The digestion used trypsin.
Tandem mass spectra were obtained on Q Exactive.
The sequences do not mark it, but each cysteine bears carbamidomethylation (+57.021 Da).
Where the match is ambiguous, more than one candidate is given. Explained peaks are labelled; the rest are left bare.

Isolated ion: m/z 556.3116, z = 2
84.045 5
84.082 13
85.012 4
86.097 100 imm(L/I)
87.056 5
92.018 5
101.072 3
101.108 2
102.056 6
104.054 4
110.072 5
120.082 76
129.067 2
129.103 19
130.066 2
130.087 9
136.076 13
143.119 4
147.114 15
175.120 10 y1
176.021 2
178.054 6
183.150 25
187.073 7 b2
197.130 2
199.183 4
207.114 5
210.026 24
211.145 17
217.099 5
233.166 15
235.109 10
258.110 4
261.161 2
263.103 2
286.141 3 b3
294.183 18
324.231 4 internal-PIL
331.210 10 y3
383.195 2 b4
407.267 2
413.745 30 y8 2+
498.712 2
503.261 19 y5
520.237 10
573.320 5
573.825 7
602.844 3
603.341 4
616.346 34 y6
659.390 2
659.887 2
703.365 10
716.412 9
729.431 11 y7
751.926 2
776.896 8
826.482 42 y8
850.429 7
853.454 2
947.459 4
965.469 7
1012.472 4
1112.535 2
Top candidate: ADVPILGDVGR, high
Formula: C48H82N14O16
Error: +4.8 ppm
Observed mass: 1110.609 Da